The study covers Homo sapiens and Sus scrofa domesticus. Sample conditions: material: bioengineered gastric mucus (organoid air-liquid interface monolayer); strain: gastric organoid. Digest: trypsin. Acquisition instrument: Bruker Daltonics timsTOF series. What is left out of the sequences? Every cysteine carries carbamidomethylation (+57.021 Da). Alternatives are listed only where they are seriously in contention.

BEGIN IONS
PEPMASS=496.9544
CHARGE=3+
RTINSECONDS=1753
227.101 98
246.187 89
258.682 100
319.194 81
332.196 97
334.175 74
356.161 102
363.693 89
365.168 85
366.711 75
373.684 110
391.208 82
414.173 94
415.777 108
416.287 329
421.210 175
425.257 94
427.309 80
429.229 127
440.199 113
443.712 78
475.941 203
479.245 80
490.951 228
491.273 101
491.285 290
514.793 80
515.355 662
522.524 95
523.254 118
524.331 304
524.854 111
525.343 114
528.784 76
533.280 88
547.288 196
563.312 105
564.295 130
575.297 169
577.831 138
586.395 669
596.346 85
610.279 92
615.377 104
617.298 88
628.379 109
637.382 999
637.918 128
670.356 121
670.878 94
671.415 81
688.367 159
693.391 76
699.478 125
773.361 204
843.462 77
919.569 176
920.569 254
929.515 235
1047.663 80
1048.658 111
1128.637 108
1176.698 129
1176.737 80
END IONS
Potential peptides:
* NTPEKGYLAVAVVK, 99%
Formula: C68H113N17O20
Calculated mass: 1487.8348 Da
Precursor error: +4.4 ppm
Share of listed intensity explained: 52%
Cleavages seen: 8 of 13
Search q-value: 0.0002
Neutral mass: 1487.841 Da
Fragment assignments: 637.382 (y12++), 586.395 (y6), 515.355 (y5), 416.287 (y4), 524.331 (y10++), 491.285 (p-H2O+++ isotope), 490.951 (p-H2O+++), 773.361 (b7-NH3), 919.569 (y9), 688.367 (internal PEKGYL), 564.295 (b11-NH3++), 1176.698 (y11), 699.478 (y7), 628.379 (y12-H2O++), 491.273 (p-NH3+++), 227.101 (internal PE), 425.257 (y12+++), 610.279 (b6-NH3), 479.245 (b9-NH3++), 1047.663 (y10), 334.175 (internal GYL)